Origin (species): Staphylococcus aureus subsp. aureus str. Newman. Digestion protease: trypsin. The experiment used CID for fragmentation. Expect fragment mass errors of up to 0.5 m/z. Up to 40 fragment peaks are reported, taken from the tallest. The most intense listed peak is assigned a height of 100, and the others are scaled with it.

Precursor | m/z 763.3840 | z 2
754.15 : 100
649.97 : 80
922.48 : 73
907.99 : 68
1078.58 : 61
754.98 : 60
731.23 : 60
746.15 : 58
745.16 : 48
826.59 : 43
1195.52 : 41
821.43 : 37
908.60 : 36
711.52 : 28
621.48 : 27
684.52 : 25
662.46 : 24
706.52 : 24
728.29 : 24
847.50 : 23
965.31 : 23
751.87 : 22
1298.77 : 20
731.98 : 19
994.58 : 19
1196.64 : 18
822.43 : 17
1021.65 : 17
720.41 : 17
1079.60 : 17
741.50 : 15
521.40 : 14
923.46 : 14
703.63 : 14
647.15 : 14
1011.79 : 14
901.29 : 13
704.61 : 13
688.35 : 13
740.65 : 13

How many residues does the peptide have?
14 amino acid residues.

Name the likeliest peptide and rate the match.
NLGYGVTHYAAFGR (confident)

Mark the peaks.
521.40 y_5, 621.48 y_11^2+, 649.97 y_12^2+, 684.52 y_6, 688.35 b_7-NH3, 706.52 y_13^2+, 754.15 prec-H2O^2+, 821.43 y_7, 822.43 y_7 isotope, 922.48 y_8, 923.46 y_8 isotope, 1021.65 y_9, 1078.58 y_10, 1079.60 y_10 isotope, 1298.77 y_12

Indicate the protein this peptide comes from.
UPF0316 protein NWMN_1849 (NWMN_1849, A6QID9), residues 114 to 127.

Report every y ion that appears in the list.
y5, y6, y7, y8, y9, y10, y11, y12 and y13.

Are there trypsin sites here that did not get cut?
No site was missed.

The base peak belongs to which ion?
m/z: 754.15 | Ion: prec-H2O^2+ | Description: the whole peptide after loss of water